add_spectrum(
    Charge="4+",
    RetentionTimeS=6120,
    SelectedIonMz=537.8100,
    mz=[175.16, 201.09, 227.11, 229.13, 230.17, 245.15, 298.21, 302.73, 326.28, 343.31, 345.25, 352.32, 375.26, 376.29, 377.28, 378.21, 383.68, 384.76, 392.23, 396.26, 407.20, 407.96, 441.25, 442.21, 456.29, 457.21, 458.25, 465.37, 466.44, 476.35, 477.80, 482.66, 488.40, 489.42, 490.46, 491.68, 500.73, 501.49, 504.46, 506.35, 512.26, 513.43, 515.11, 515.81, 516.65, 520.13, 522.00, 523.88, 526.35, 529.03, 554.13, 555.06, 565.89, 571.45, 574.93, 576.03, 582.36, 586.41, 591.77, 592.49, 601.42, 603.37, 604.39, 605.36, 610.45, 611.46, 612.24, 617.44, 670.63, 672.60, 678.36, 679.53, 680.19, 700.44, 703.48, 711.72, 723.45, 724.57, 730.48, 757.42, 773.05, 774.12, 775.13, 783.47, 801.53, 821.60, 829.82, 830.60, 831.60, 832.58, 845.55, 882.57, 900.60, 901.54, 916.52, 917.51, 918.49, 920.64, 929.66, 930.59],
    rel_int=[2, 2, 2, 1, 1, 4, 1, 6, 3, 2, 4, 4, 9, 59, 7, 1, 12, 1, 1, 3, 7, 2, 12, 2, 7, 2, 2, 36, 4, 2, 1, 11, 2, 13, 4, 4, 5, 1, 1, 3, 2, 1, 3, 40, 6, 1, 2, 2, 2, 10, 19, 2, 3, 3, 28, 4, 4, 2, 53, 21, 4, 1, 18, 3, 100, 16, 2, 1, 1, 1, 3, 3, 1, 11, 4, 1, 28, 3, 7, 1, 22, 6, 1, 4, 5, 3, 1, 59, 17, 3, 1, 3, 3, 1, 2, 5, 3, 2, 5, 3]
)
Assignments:
mz,ion
376.29,y1 +K[+229.1629]
489.42,y2 +I
604.39,y3 +D
703.48,y4 +V
929.66,y6 +PE
465.37,y6^2+
591.77,y12^3+
506.35,b2 +[+229.1629]-M[+15.9949]E
678.36,b4 +GD
574.93,b6^2+ +LK[+229.1629]
610.45,b7^2+ +A
723.45,b9^2+ +PE
773.05,b10^2+ +V
830.60,b11^2+ +D
586.41,y3-H2O
490.46,y2 iso1
605.36,y3 iso1
930.59,y6 iso1
First choice: [+229.1629]-M[+15.9949]EGDLK[+229.1629]APEVDIK[+229.1629]
Confidence: very strong, 99%
Other candidates: none close
PTMs: a TMT 6/10/11-plex tag on the N-terminus, oxidation on M1, a TMT 6/10/11-plex tag on K6 and a TMT 6/10/11-plex tag on K13
Chemical formula: C86[13C]12H165N18[15N]3O29S
Monoisotopic mass: 2147.2116 Da
Error: -0.3 ppm
Matched intensity: 55%
Protein match: Neuroblast differentiation-associated protein AHNAK (AHNAK, Q09666)
Position in protein: 4026-4038
Residues the ladder does not order: G3-D4, L5-K6, P8-E9

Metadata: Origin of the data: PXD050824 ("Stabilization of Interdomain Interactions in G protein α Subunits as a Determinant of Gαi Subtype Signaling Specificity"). This sample is of Homo sapiens origin. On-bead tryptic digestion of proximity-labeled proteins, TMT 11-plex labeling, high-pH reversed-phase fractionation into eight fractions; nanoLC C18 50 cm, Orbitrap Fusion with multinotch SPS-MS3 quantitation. Enzyme: trypsin. The spectra come from Orbitrap Fusion, and fragmentation was by CID. Fragment masses are of low resolution, good to about 0.5 m/z.